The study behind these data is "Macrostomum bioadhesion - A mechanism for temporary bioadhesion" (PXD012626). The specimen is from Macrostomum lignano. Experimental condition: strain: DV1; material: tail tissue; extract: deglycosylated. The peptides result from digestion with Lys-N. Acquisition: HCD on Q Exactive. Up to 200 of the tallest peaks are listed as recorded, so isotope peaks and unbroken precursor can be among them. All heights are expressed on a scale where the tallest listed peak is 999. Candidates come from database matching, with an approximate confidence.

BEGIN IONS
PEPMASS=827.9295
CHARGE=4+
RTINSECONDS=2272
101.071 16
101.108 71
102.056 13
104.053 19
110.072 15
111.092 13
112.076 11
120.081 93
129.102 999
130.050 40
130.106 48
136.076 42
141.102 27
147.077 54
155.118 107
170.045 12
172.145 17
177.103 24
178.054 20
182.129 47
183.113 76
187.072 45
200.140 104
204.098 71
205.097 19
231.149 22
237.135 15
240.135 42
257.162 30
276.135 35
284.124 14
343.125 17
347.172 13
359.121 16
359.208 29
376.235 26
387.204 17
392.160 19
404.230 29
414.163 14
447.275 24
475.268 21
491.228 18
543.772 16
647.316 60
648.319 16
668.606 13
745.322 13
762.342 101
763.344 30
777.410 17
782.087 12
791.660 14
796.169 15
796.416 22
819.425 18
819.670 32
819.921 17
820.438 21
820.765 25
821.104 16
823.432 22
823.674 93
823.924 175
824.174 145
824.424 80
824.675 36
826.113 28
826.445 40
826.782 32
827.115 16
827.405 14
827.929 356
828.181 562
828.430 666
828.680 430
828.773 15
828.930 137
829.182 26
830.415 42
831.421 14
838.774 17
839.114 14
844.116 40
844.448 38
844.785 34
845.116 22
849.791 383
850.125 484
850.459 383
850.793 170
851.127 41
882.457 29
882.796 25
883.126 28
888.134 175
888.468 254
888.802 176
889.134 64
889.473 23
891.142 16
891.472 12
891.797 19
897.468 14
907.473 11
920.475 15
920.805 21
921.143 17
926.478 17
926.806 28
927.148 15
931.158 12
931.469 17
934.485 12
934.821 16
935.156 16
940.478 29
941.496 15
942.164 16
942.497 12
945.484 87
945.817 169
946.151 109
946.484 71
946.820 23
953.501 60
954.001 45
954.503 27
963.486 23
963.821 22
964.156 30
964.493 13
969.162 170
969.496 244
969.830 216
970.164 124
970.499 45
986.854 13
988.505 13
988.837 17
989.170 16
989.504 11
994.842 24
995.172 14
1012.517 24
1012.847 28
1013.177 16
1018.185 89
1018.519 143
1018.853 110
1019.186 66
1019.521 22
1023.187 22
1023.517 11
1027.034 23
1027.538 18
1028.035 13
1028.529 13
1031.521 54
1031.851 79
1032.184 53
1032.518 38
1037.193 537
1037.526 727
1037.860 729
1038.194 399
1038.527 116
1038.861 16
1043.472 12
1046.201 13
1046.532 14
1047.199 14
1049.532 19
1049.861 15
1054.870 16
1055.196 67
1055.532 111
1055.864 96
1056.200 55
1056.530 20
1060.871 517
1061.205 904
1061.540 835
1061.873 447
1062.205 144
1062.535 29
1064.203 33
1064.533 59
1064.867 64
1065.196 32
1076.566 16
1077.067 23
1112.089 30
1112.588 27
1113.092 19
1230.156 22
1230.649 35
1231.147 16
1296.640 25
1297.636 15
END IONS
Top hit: KAGFAGDDAPRAVFPSIVGRPRHQGVMVGMGQ - confident, 99%
Formula: C144H230N46O40S2
Theoretical neutral mass: 3307.6819 Da
Bond coverage: 19 of 31
Order not fixed by the main ion series: P10-R11, P15-R20, P21-R22, H23-M27, G29-M30
Peak assignments:
| m/z | ion |
|---|---|
| 1061.205 | y31³⁺ isotope |
| 1061.540 | y31³⁺ 2nd isotope |
| 1037.860 | y30³⁺ 2nd isotope |
| 1037.526 | y30³⁺ isotope |
| 828.430 | prec⁴⁺ 2nd isotope |
| 828.181 | prec⁴⁺ isotope |
| 1037.193 | y30³⁺ |
| 1060.871 | y31³⁺ |
| 850.125 | y24³⁺ isotope |
| 1061.873 | y31³⁺ 3rd isotope |
| 828.680 | prec⁴⁺ 3rd isotope |
| 1038.194 | y30³⁺ 3rd isotope |
| 850.459 | y24³⁺ 2nd isotope |
| 849.791 | y24³⁺ |
| 827.929 | prec⁴⁺ |
| 888.468 | y25³⁺ isotope |
| 969.496 | y28³⁺ isotope |
| 969.830 | y28³⁺ 2nd isotope |
| 888.802 | y25³⁺ 2nd isotope |
| 823.924 | prec-NH3⁴⁺ isotope |
| 888.134 | y25³⁺ |
| 969.162 | y28³⁺ |
| 850.793 | y24³⁺ 3rd isotope |
| 945.817 | y27³⁺ isotope |
| 824.174 | prec-NH3⁴⁺ 2nd isotope |
| 1018.519 | y29³⁺ isotope |
| 970.164 | y28³⁺ 3rd isotope |
| 1018.853 | y29³⁺ 2nd isotope |
| 946.151 | y27³⁺ 2nd isotope |
| 200.140 | b2 |
| 762.342 | b8 |
| 823.674 | prec-NH3⁴⁺ |
| 120.081 | imm F |
| 1018.185 | y29³⁺ |
| 945.484 | y27³⁺ |
| 824.424 | prec-NH3⁴⁺ 3rd isotope |
| 183.113 | b2-NH3 |
| 204.098 | y2 |
| 946.484 | y27³⁺ 3rd isotope |
| 101.108 | a1 |
| 1019.186 | y29³⁺ 3rd isotope |
| 889.134 | y25³⁺ 3rd isotope |
| 953.501 | y18²⁺ |
| 647.316 | b7 |
| 147.077 | y1 |
| 182.129 | b2-H2O |
| 187.072 | y2-NH3 |
| 954.001 | y18²⁺ isotope |
| 240.135 | b3-NH3 |
| 826.445 | y23³⁺ isotope |
| 130.050 | y1-NH3 |
| 276.135 | int(AGF) |
| 1230.649 | y23-NH3²⁺ isotope |
| 826.782 | y23³⁺ 2nd isotope |
| 1112.089 | y21²⁺ |
| 763.344 | b8 isotope |
| 257.162 | b3 |
| 404.230 | b4 |
| 926.806 | y26³⁺ isotope |
| 826.113 | y23³⁺ |
| 1112.588 | y21²⁺ isotope |
| 954.503 | y18²⁺ 2nd isotope |
| 376.235 | a4 |
| 1296.640 | y12 |
| 177.103 | int(GF-CO) |
| 447.275 | a5 |
| 1027.034 | y19²⁺ |
| 1077.067 | y20²⁺ isotope |
| 823.432 | prec-H2O⁴⁺ |
| 1230.156 | y23-NH3²⁺ |
| 475.268 | b5 |
| 205.097 | int(GF) |
| 104.053 | imm M |
| 392.160 | y4 |
| 1113.092 | y21²⁺ 2nd isotope |
| 491.228 | y5 |
| 1027.538 | y19²⁺ isotope |
| 926.478 | y26³⁺ |
| 387.204 | b4-NH3 |
| 172.145 | a2 |
| 1076.566 | y20²⁺ |
| 543.772 | b11²⁺ |
| 648.319 | b7 isotope |
| 827.115 | y23³⁺ 3rd isotope |
| 101.071 | imm Q |
| 359.121 | int(AGDD) |
| 1054.870 | b31³⁺ |
| 1231.147 | y23-NH3²⁺ 2nd isotope |
| 920.475 | b19-NH3²⁺ |
| 927.148 | y26³⁺ 2nd isotope |
| 110.072 | imm H |
| 1297.636 | y12 isotope |
| 284.124 | int(DAP) |
| 1028.035 | y19²⁺ 2nd isotope |
| 347.172 | int(AGFA) |
| 1028.529 | y19²⁺ 3rd isotope |
| 745.322 | b8-NH3 |
| 1043.472 | y10 |